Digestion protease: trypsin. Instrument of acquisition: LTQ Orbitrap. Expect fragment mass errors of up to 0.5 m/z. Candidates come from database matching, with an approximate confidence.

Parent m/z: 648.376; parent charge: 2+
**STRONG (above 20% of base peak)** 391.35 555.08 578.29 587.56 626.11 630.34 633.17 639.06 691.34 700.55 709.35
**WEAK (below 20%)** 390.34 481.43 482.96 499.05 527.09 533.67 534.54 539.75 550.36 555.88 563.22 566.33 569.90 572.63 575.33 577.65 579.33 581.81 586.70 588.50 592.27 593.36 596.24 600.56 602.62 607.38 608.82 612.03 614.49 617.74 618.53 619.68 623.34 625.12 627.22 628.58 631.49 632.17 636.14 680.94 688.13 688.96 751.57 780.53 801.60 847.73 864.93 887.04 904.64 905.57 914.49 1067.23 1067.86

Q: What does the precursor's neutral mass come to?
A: 1294.737 Da [(m/z − 1.00728) × 2].

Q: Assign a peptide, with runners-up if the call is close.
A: EVYGFLPVPLR[+6.0201]
Confidence: almost certain

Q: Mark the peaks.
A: 391.35 is y(3); 534.54 is y(9)^2; 578.29 is b(5)-18; 579.33 is b(5)-18 iso1; 587.56 is y(5); 588.50 is y(5) iso1; 596.24 is b(5); 639.06 is p-18^2; 691.34 is b(6)-18; 700.55 is y(6); 709.35 is b(6); 847.73 is y(7); 904.64 is y(8); 905.57 is b(8); 1067.86 is y(9)

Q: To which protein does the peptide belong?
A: Procollagen galactosyltransferase 1 (Colgalt1, Q8K297), residues 281 to 291.

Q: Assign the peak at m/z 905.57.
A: Ion b(8) is the peak at m/z 905.57: the first 8 residues (EVYGFLPV), charge 1+.

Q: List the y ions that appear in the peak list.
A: y3, y5, y6, y7, y8 and y9.

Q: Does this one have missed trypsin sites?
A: No.